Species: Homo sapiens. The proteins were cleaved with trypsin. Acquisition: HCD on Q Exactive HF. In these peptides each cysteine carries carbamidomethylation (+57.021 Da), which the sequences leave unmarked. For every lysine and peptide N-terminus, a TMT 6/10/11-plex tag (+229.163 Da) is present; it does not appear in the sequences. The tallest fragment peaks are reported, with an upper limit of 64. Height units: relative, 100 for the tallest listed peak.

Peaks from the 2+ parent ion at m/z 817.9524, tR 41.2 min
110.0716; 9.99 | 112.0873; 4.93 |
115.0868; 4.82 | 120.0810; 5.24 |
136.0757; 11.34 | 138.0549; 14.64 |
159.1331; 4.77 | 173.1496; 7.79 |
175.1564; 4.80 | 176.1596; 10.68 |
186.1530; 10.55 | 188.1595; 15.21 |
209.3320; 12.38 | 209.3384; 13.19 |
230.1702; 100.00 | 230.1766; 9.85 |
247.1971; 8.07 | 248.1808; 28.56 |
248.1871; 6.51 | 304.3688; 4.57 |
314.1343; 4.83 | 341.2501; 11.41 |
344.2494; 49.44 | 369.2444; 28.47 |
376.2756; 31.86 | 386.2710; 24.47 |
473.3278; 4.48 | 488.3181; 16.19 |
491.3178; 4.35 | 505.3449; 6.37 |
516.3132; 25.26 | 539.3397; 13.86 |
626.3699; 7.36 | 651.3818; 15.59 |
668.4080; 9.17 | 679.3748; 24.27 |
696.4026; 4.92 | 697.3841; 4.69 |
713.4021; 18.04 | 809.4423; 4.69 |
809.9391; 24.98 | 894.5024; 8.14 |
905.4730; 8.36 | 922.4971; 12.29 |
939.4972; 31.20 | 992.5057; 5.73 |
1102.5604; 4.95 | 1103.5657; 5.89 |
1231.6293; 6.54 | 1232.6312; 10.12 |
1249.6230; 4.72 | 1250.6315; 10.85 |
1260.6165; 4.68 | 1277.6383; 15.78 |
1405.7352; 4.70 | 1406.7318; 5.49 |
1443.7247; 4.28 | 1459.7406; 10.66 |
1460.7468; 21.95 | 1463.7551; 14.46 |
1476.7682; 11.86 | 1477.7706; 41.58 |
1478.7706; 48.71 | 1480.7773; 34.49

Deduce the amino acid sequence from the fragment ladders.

The precursor's neutral mass is 1633.890 Da, given m/z 817.9524 and charge 2+.

Beginning at water plus a proton (19.018), read the y ions from the C-terminus:
y1 376.2756: +357.2578 = K(+229.16)
y2 539.3397: +163.0641 = Y
y3 626.3699: +87.0302 = S
y4 713.4021: +87.0322 = S
y6 939.4972: +226.0951 = possibly E + P (order not shown)
y7 1102.5604: +163.0632 = Y
y8 1249.6230: +147.0626 = F
From the last y ion to the whole peptide (MH+): 385.27 = R with the terminal +229.16

b series, N-terminal residue first, counted from a proton (1.007):
b1 386.2710: +385.2637 = R with the terminal +229.16
b3 696.4026: +310.1316 = possibly F + Y (order not shown)
b5 922.4971: +226.0945 = possibly E + P (order not shown)

These singly charged ions give only part of the sequence: RFY[gap 226.0945]SSYK.

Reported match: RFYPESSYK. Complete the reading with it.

226.0945 = PE (calculated 226.095)
Calculated mass 1633.887 Da; observed 1633.890 Da.

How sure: confident, 99%
Interpreted peaks: imm R-NH3 = 112.0873, imm F = 120.0810, imm Y = 136.0757, cleaved tag = 230.1702, int PES = 314.1343, y1+ = 376.2756, b1+ = 386.2710, a2+ = 505.3449, b2-NH3+ = 516.3132, y2+ = 539.3397, y3+ = 626.3699, a3+ = 668.4080, b3-NH3+ = 679.3748, b3+ = 696.4026, y4+ = 713.4021, p-NH3++ = 809.4423, a5+ = 894.5024, b5-NH3+ = 905.4730, b5+ = 922.4971, y6+ = 939.4972, b6-NH3+ = 992.5057, y7+ = 1102.5604, y7+ isotope = 1103.5657, y8-H2O+ = 1231.6293, y8+ = 1249.6230